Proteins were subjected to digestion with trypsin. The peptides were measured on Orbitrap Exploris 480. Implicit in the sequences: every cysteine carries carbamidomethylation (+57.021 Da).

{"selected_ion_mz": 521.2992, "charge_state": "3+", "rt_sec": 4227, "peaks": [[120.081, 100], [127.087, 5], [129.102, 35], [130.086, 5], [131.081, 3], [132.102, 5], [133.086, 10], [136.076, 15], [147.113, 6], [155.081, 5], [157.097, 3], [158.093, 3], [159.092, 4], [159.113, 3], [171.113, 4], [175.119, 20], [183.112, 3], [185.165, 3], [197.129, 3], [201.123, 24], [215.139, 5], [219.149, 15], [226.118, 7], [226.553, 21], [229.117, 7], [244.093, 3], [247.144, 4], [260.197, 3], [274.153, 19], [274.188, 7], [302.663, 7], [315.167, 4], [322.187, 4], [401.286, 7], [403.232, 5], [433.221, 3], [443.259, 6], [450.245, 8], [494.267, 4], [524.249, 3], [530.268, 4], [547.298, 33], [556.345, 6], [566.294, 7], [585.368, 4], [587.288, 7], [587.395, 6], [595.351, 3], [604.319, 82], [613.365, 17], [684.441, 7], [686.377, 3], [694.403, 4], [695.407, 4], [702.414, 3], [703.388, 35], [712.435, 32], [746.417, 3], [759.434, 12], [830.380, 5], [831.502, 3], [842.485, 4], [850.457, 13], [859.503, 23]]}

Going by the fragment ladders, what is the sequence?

A precursor at m/z 521.2992 with charge 3+ means a neutral mass of 1560.876 Da.

y series | from C-terminus | start H2O + H+ (19.018):
y1 175.119: +156.101 = R
y2 322.187: +147.068 = F
y3 450.245: +128.058 = Q
y4 547.298: +97.053 = P
y5 604.319: +57.021 = G
y6 703.388: +99.069 = V
y7 850.457: +147.069 = F
Mass difference, last y ion to MH+: 711.43 = a stretch of undetermined residues

b ions, from the N-terminus, starting at a proton (1.007):
b? 443.259: +442.252 = a stretch of undetermined residues
b? 556.345: +113.086 = L/I
b? 613.365: +57.020 = G
b? 712.435: +99.070 = V
b? 859.503: +147.068 = F

These steps get as far as [gap 442.252]LGVFVGPQFR, leaving the gaps open. Mass does not tell L from I, so L stands for either.

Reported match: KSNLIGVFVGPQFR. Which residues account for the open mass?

442.252 = KSNL (calculated 442.254)
The whole peptide comes to 1560.878 Da, against 1560.876 measured.

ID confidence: 99%
Ion assignments:
120.081 immonium F
127.087 internal GP-CO
129.102 internal GV-CO
155.081 internal GP
157.097 internal GV
158.093 y1-NH3
171.113 internal IG
175.119 y1
219.149 internal VF-CO
226.118 internal PQ
247.144 internal VF
274.153 y4++
302.663 y5++
315.167 internal SNL
322.187 y2
403.232 internal GVFV
433.221 y3-NH3
443.259 b4
450.245 y3
530.268 y4-NH3
547.298 y4
556.345 b5
585.368 a6
587.288 y5-NH3
595.351 b6-H2O
604.319 y5
613.365 b6
684.441 a7
695.407 b7-NH3
703.388 y6
712.435 b7
831.502 a8
850.457 y7
859.503 b8